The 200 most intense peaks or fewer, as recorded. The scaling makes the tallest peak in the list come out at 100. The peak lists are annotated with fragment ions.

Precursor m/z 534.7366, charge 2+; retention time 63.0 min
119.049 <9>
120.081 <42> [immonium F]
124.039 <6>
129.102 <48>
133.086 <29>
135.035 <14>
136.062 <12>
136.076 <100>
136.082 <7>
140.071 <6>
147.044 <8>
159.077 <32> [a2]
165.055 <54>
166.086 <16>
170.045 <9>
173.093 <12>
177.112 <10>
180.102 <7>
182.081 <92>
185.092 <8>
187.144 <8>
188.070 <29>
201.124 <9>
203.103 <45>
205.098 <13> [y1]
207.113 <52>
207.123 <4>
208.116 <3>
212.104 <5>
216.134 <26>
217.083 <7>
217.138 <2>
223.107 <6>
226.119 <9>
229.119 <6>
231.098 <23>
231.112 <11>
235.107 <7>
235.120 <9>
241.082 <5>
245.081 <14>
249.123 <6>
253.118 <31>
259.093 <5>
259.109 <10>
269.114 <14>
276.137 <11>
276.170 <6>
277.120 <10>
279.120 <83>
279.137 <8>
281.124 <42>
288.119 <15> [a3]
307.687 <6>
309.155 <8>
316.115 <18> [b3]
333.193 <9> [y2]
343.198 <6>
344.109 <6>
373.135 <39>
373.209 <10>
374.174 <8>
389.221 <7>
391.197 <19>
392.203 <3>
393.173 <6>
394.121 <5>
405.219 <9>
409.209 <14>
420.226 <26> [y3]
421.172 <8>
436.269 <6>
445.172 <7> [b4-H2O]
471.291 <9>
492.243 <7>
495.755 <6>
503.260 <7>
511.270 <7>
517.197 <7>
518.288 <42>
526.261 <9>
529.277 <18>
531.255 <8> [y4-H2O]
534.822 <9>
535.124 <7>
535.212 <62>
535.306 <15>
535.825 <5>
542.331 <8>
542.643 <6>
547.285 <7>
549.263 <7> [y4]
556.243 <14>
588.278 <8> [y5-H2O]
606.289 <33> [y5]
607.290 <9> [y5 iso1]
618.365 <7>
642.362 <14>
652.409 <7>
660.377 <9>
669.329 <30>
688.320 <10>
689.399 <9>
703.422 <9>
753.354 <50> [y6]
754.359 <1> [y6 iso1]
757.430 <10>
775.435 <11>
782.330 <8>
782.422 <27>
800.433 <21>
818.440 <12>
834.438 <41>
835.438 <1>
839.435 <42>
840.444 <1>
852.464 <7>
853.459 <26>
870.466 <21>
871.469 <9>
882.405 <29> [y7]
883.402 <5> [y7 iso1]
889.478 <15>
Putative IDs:
1. GEEFGESKW (confident, 99%)
Error: +2.5 ppm | Explained intensity: 15% | Bond coverage: 7 of 8 | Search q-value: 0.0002 | Source protein: E3 ubiquitin-protein ligase RNF213 (RNF213, Q63HN8) | Residues: 405-413 | Neutral mass: 1067.459 Da | Stretches of unproven order: G1-E2

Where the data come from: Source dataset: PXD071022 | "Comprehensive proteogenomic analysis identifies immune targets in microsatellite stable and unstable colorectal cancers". Derived from Homo sapiens. Sample conditions: material: primary tumor tissue (sigmoid colon); clinical group: colon adenocarcinoma; extract: HLA class I peptides (W6/32 immunoprecipitation). The peptides were analyzed without enzymatic digestion. Spectra were acquired on Orbitrap Ascend.